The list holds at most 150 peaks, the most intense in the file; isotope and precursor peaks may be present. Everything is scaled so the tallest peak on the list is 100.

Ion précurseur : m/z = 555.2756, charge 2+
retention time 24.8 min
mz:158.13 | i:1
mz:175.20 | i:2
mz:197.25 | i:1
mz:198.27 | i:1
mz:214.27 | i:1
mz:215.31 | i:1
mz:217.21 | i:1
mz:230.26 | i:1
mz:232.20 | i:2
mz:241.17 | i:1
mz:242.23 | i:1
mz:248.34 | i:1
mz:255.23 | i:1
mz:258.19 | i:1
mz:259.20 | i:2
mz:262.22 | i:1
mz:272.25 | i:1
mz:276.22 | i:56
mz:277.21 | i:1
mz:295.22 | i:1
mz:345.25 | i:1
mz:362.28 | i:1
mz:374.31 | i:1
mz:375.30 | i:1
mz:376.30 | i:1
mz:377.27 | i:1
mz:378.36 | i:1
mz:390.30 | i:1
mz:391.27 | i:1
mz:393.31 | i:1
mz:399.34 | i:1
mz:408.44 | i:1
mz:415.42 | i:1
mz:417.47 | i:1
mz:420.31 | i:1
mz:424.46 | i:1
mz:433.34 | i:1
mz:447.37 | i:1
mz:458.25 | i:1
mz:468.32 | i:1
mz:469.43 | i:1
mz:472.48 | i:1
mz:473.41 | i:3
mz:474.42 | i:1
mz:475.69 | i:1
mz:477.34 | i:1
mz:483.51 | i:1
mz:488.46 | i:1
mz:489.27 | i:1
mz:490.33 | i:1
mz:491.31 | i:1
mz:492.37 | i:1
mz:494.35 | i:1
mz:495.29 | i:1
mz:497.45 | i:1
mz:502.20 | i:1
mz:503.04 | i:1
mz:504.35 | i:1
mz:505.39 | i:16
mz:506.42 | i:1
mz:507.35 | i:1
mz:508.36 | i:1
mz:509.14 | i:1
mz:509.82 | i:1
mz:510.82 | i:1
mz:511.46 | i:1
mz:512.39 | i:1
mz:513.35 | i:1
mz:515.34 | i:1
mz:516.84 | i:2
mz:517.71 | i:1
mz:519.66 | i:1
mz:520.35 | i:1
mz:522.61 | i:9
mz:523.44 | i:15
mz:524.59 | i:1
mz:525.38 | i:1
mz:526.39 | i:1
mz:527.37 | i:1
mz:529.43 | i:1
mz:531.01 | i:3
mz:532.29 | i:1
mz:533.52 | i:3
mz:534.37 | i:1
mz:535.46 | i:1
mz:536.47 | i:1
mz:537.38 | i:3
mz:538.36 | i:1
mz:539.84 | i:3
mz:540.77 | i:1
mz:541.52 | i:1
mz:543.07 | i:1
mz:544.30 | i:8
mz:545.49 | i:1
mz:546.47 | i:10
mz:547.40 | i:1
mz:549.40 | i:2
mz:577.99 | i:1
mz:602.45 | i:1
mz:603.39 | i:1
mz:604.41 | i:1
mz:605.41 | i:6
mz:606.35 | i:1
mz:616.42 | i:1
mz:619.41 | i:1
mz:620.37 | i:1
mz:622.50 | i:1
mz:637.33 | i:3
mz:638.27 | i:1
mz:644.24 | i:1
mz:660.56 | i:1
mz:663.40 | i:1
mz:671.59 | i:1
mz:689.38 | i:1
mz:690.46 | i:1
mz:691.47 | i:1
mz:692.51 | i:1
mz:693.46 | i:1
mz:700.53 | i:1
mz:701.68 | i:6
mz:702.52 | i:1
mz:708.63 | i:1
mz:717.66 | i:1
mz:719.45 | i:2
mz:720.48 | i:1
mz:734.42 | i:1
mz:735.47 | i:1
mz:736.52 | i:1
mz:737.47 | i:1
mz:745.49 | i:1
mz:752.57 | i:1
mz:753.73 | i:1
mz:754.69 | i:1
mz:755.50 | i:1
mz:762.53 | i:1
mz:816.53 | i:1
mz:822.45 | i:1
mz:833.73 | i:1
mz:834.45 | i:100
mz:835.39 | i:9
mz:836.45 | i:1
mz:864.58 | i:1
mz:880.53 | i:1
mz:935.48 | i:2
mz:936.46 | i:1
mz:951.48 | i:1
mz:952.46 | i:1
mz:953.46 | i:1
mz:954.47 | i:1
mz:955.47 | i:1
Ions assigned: y_2 = 276.22; y_5 = 605.41; b_2 = 505.39; b_5 = 834.45; y_2-NH3 = 259.20; precursor-H2O++ = 546.47; b_2 isotope = 506.42; b_5 isotope = 835.39
Likeliest peptide: (tmt)-C(cam)DTIDTR (99%)
Modifications: a TMT 6/10/11-plex tag on the N-terminus and carbamidomethylation on C1
Formula: C41[13C]4H77N12[15N]O17S
Calculated mass: 1108.5386 Da
Bond coverage: 2 of 6

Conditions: Sample origin: Homo sapiens. The digest was prepared with trypsin. Run on Orbitrap Fusion Lumos, fragmented with CID. The fragment scans are low resolution (about ±0.5 m/z).